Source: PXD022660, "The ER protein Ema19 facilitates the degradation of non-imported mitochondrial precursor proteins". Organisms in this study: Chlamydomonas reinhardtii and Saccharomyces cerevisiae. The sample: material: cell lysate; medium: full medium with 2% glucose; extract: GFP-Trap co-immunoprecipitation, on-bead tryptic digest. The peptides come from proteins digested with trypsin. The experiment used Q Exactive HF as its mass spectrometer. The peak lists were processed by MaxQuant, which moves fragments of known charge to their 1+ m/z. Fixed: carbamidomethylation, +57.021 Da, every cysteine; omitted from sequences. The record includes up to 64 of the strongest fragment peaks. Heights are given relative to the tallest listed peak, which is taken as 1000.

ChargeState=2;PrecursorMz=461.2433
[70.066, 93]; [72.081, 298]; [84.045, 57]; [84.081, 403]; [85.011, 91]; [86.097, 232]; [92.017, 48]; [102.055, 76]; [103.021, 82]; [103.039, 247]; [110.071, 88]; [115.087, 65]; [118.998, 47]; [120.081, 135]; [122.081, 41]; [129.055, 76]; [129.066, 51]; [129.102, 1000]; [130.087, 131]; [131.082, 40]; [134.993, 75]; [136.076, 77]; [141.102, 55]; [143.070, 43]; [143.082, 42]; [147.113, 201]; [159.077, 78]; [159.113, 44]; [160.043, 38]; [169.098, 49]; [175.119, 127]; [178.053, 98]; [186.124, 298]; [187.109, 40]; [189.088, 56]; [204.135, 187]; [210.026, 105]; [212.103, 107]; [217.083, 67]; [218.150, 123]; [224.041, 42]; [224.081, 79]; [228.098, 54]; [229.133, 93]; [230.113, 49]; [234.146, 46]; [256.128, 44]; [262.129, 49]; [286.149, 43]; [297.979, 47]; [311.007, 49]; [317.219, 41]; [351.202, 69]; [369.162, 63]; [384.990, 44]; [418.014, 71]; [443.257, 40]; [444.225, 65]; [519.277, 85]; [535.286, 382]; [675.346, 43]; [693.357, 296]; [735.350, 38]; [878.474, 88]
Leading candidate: (carb)-GKGTPSFGK, fairly high, 85%; or none of these, very low, 15%
PTMs: carbamylation on the N-terminus | Elemental formula: C40H64N12O13 | Monoisotopic mass: 920.4716 Da | Measured neutral mass: 920.472 Da | Residues the ladder does not order: G1-K2, P5-S6
Marked peaks:
ion	m/z
immonium P	70.07
immonium K-NH3	84.08
immonium F	120.08
y1-H2O	129.10
y1-NH3	130.09
y1	147.11
y2-H2O	186.12
y2-NH3	187.11
y2	204.14
b2-NH3	212.10
b2	229.13
int(GTP)	256.13
b3	286.15
y3	351.20
y5	535.29
y7-H2O	675.35
y7	693.36